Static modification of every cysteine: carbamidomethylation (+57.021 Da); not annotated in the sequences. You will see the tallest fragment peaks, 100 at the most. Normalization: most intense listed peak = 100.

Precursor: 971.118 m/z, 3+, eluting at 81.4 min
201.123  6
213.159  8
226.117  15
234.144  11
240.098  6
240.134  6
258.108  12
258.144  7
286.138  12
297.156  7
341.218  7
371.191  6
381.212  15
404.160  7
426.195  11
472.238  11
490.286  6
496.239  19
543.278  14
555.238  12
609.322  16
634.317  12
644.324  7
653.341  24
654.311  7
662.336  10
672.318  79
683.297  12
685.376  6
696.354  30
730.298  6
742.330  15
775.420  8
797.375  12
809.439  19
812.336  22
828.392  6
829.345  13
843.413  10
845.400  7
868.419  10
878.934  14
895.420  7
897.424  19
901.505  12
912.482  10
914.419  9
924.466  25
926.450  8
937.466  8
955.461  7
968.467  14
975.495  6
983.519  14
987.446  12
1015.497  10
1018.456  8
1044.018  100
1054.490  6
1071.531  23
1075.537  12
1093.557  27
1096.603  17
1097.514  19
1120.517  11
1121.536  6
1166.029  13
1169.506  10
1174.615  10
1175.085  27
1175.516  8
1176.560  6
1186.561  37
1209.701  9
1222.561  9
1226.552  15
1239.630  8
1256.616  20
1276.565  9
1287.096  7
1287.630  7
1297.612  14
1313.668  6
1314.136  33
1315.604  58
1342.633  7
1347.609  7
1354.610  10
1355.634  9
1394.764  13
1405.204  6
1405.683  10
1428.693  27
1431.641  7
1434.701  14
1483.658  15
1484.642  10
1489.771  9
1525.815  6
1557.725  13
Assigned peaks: 672.318 b6, 1315.604 y11, 1186.561 y10, 696.354 y6, 1428.693 y12, 924.466 y8, 1071.531 y9, 809.439 y7, 1097.514 b10, 496.239 y4, 897.424 b8, 609.322 y5, 381.212 y3, 742.330 b13 2+, 1483.658 b13, 226.117 int(PQ), 1226.552 b11, 543.278 b5, 968.467 b9, 1557.725 y13, 286.138 int(DVA), 258.108 int(EQ), 555.238 int(PQAEE), 683.297 int(PQAEEQ), 472.238 b4, 1120.517 y19 2+, 234.144 y2, 426.195 int(AEPQ), 1354.610 b12, 654.311 b6-H2O, 297.156 int(PQA), 644.324 a6, 258.144 b2, 240.098 int(EQ-H2O), 371.191 int(QEI), 201.123 int(LS), 240.134 b2-H2O
Match: KEDVAEPQAEEQEIEDFDLSLDFSK (99%)
Modified residues: none
Elemental formula: C126H191N29O50
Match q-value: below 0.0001
Protein: Eukaryotic translation initiation factor 2 subunit 2 (100120982, A0A7M7IWJ0)
Organism: Nasonia vitripennis
Order not fixed by the main ion series: K1-E2, D3-V4, P7-Q8, S24-K25

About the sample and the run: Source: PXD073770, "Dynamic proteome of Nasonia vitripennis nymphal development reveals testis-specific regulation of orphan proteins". The origin of the sample is Nasonia vitripennis. Proteins were subjected to digestion with trypsin. Data were collected on Q Exactive HF.